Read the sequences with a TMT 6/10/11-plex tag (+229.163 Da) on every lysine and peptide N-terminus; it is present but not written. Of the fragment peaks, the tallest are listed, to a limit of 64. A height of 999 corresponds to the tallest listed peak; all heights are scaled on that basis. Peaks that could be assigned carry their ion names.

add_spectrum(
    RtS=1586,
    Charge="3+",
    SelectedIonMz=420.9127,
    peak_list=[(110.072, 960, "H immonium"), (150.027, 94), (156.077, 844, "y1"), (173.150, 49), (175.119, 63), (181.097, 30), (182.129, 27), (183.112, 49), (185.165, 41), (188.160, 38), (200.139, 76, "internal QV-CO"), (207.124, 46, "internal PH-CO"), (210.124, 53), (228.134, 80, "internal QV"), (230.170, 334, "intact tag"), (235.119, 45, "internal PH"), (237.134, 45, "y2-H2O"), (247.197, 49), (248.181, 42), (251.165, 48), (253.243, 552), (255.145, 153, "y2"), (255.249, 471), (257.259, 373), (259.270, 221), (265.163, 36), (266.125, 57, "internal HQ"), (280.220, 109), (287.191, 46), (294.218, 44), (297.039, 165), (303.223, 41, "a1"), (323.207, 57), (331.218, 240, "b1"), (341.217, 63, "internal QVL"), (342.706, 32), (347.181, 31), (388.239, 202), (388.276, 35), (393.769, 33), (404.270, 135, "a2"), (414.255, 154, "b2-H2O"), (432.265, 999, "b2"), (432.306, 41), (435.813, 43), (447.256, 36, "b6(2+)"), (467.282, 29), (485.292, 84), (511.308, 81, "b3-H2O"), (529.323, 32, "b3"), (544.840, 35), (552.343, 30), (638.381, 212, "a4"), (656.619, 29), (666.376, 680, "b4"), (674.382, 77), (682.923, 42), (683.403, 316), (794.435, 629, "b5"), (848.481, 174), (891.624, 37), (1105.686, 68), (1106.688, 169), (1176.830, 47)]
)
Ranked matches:
- TTPHQVLVH 99%
Theoretical neutral mass: 1259.7189 Da
Mass error: -2.1 ppm
Precursor neutral mass: 1259.716 Da
Cleavage: one end was not made by the enzyme
Order not shown by the fragments: none

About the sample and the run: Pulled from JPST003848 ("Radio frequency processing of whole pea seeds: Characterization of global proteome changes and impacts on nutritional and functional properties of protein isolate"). Sample from Lathyrus oleraceus subsp. oleraceus. Sample details: material: seed protein isolate. Protease: trypsin. Data acquired on Q Exactive.